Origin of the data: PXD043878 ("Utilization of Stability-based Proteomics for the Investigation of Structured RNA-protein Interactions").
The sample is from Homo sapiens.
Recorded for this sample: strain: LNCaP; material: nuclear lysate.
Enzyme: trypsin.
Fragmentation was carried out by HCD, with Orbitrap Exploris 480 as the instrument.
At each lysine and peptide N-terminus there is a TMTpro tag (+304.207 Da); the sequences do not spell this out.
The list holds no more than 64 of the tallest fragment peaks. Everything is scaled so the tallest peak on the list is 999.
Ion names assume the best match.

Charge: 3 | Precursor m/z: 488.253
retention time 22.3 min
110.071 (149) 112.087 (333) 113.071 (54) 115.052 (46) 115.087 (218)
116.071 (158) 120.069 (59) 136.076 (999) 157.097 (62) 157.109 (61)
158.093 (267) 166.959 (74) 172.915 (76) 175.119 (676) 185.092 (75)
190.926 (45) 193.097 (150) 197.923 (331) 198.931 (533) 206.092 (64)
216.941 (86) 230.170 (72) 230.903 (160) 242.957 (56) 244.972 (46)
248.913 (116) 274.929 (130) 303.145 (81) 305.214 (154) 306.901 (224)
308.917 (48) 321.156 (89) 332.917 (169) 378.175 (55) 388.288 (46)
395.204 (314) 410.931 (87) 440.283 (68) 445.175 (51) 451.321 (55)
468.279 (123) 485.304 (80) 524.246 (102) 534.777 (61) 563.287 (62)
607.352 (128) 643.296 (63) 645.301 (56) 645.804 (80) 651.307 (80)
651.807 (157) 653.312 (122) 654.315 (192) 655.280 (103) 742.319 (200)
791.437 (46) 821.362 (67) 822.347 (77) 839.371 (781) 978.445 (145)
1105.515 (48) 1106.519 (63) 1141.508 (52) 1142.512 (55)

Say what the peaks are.
y1 +R at 175.12, y3 +GY at 395.20, y4 +E at 524.25, y6 +SM at 742.32, y7 +P at 839.37, b1 +Y at 468.28, b6++ at 534.78, b7++ +G at 563.29, y1-H2O at 157.11, y1-NH3 at 158.09, y2-NH3 at 321.16, y3-NH3 at 378.18, y7-H2O at 821.36, y7-NH3 at 822.35, y8-NH3 at 978.45, b2-NH3 at 607.35, b4-NH3 at 791.44, a1 at 440.28, int PS-CO at 157.10, int PS at 185.09, int PSME at 445.18, Imm-R-NH3 at 112.09, Imm-Y at 136.08, cleaved tag at 305.21

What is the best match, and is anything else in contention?
#1 YRPSMEGYR | 99%

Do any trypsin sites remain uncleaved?
Missed cleavages: none.